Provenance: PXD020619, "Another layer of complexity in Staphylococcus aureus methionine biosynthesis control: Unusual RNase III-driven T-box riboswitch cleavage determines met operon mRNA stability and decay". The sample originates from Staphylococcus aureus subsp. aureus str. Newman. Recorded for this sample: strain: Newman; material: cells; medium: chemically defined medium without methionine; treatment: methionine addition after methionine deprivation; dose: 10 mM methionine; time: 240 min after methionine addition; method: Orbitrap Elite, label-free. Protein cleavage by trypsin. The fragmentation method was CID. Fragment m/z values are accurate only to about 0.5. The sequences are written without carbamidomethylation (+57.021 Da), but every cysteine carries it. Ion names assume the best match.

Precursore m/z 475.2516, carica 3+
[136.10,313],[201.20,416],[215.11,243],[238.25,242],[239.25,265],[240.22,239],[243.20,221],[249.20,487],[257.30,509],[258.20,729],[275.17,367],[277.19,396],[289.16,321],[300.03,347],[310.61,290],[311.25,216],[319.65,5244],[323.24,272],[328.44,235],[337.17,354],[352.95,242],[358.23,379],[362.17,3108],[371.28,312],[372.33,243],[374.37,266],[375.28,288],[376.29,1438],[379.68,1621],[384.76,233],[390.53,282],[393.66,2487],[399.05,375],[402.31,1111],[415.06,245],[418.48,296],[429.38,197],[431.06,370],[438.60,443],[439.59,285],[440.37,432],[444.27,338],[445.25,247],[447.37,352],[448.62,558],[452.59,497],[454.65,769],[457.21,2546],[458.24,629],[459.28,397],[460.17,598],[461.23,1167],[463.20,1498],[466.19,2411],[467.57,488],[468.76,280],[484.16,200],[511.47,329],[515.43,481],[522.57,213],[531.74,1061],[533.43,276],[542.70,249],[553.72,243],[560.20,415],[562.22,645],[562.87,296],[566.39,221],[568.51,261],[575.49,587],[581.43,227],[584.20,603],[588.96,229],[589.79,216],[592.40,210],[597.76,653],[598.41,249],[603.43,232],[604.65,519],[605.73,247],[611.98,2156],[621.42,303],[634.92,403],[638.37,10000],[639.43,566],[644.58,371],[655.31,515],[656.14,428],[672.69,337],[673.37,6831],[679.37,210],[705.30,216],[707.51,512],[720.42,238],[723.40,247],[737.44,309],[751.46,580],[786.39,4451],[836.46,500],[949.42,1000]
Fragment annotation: 136.10 -> Imm-Y; 275.17 -> y(2); 319.65 -> y(5)++; 358.23 -> b(3); 362.17 -> y(3); 376.29 -> y(6)++; 393.66 -> b(7)++; 457.21 -> y(4)-H2O; 466.19 -> b(8)-H2O++; 531.74 -> b(9)++; 560.20 -> b(5); 638.37 -> y(5); 673.37 -> b(6); 751.46 -> y(6); 786.39 -> b(7); 949.42 -> b(8)
Sequence: NDKSDLIYISQK
Estimated probability: 99%
Competing matches: nothing close
Mods: none | Elemental formula: C62H102N16O22 | Explained intensity: 55% | Bonds covered: 7 of 11 | Organism: Staphylococcus aureus